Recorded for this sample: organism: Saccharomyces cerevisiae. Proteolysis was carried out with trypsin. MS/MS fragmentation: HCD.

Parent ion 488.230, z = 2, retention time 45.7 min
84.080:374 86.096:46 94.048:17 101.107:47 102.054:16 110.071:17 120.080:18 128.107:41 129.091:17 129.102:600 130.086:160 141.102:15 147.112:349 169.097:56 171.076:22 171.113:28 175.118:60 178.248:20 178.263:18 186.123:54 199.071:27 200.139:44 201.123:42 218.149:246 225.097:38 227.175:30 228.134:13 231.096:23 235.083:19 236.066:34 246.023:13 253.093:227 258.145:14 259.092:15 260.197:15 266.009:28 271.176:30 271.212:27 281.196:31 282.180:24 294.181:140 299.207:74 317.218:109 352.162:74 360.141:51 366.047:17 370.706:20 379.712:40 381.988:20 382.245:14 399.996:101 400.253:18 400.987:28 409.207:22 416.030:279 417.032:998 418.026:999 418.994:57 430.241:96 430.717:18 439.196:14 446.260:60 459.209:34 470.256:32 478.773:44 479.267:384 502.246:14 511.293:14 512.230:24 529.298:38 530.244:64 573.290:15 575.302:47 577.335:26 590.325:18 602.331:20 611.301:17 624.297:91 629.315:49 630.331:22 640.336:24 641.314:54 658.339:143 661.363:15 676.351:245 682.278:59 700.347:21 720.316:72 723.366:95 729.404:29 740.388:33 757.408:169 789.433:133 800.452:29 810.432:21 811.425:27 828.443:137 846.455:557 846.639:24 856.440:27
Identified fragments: y1-18 at 129.10, Imm-K-17 at 84.08, y1 at 147.11, b2 at 253.09, y1-17 at 130.09, y2 at 294.18, y6 at 723.37, y5 at 624.30, b3 at 352.16, b6 at 682.28, Imm-K at 101.11, a2 at 225.10, y3 at 409.21, b2-18 at 235.08, y7^2 at 430.72, Imm-F at 120.08, Imm-H at 110.07, b4 at 439.20
Peptide matches:
* DHVSQDFK | 90%
Formula: C42H62N12O15 | Calculated monoisotopic mass: 974.4458 Da | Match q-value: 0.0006 | Observed mass: 974.445 Da
Probable second peptide in the scan: KGITEEVAK/2 at m/z 487.78, with b2 at 186.12, y2 at 218.15, b3 at 299.21, y3 at 317.22, b4 at 400.25, y4 at 446.26, b5 at 529.30, y5 at 575.30, b6 at 658.34, y6 at 676.35, b7 at 757.41, y7 at 789.43, b8 at 828.44, y8 at 846.46